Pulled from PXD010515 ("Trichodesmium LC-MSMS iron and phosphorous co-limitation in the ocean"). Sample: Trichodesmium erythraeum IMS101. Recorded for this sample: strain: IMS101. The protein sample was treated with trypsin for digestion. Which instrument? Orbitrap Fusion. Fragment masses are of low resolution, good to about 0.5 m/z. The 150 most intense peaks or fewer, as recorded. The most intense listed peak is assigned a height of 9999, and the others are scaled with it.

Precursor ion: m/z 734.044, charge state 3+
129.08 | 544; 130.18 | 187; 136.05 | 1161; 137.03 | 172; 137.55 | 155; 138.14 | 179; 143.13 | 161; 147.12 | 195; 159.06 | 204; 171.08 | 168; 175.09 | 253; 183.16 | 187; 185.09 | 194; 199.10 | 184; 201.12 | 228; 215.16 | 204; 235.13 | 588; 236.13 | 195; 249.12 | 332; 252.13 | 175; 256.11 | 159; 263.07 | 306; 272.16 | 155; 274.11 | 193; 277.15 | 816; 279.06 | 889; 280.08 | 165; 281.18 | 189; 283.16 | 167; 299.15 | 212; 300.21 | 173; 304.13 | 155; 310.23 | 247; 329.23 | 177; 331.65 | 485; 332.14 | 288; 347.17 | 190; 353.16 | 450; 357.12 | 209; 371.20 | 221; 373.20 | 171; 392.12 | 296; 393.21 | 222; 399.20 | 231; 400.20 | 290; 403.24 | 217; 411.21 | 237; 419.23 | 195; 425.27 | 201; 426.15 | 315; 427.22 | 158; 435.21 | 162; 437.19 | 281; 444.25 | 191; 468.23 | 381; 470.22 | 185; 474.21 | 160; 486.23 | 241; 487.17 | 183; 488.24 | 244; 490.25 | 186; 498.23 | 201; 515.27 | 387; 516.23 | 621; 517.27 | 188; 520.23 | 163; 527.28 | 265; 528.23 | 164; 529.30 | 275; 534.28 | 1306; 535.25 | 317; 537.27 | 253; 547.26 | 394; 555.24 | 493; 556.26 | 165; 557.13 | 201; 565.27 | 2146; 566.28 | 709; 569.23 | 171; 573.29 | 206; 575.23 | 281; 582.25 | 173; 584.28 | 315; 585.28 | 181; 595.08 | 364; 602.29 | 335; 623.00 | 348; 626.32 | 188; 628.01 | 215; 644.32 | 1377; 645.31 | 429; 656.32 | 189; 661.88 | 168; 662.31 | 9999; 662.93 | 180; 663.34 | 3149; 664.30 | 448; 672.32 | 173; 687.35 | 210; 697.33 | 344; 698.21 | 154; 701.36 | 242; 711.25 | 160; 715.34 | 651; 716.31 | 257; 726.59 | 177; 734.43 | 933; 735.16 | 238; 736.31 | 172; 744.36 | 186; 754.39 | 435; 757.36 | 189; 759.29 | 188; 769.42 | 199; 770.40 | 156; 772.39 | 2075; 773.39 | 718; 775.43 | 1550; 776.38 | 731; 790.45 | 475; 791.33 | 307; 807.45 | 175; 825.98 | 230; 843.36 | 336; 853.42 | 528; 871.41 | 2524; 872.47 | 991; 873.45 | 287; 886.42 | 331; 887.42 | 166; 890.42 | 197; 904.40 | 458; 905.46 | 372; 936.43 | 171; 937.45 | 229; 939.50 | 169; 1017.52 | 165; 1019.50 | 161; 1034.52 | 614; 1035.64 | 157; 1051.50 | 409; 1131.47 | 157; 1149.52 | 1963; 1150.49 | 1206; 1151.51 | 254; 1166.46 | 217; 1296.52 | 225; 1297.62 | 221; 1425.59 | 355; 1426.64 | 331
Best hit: KAVTDSLGVYDFEIPPGTYK
Chance of being right: 99%
PTMs: none
Protein's organism: Trichodesmium erythraeum
Observed mass: 2199.110 Da
Order not shown by the fragments: K1-V3, Y19-K20
Matched peaks: 129.08 -> y1-18, 136.05 -> imm(Y), 299.15 -> b3, 310.23 -> y2, 400.20 -> b4, 411.21 -> y3, 468.23 -> y4, 498.23 -> b5-17, 515.27 -> b5, 547.26 -> y5-18, 565.27 -> y5, 602.29 -> b6, 644.32 -> y6-18, 662.31 -> y6, 697.33 -> b7-18, 698.21 -> b7-18 13C, 715.34 -> b7, 716.31 -> b7 13C, 754.39 -> b8-18, 772.39 -> b8, 773.39 -> b8 13C, 775.43 -> y7, 776.38 -> y7 13C, 853.42 -> b9-18, 871.41 -> b9, 872.47 -> b9 13C, 904.40 -> y8, 1051.50 -> y9, 1149.52 -> b11, 1150.49 -> b11 13C, 1166.46 -> y10, 1296.52 -> b12, 1297.62 -> b12 13C, 1425.59 -> b13, 1426.64 -> b13 13C